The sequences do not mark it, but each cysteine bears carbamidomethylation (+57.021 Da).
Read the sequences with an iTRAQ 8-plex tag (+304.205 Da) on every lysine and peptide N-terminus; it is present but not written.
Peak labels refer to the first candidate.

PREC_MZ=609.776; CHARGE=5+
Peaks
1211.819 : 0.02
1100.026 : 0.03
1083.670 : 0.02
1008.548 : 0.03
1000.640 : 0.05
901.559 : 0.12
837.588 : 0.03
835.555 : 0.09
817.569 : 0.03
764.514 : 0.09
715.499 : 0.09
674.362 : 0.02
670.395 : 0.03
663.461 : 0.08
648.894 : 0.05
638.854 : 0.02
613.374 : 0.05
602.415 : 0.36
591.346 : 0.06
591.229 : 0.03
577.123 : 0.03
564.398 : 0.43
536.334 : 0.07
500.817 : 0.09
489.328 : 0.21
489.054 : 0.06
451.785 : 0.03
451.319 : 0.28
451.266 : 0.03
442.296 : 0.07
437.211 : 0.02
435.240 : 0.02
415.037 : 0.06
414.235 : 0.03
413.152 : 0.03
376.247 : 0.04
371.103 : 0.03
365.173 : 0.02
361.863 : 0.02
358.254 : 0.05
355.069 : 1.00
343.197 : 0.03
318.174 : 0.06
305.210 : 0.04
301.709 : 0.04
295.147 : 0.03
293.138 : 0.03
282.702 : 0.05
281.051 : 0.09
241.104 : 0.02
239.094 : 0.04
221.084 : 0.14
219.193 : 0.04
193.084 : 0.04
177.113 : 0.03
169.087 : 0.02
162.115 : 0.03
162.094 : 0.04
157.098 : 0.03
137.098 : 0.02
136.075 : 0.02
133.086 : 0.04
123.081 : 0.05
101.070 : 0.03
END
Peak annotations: 451.32 y1; 564.40 y2; 282.70 y2²⁺; 663.46 y3; 764.51 y4; 835.56 y5; 376.25 b1; 489.33 b2; 602.42 b3; 715.50 b4; 901.56 b6; 1000.64 b7; 343.20 internal TLQ; 414.24 internal ATLQ; 101.07 Q immonium; 305.21 tag ion
Best hit: AIIIEGVAATAVQAATLQALATVLK
Estimated confidence: 90%
Molecular formula: C124[13C]14H242N34[15N]2O39 | Intensity explained: 41% | Backbone bonds with an ion: 11 of 24 | Protein match: TOG domain-containing protein (PHATRDRAFT_49748, B7GBS0)

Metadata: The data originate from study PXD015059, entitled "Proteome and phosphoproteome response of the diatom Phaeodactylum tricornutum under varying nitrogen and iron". Sampled organism(s): Phaeodactylum tricornutum. Peptides were generated by digestion with trypsin. MS/MS acquired on LTQ Orbitrap Velos.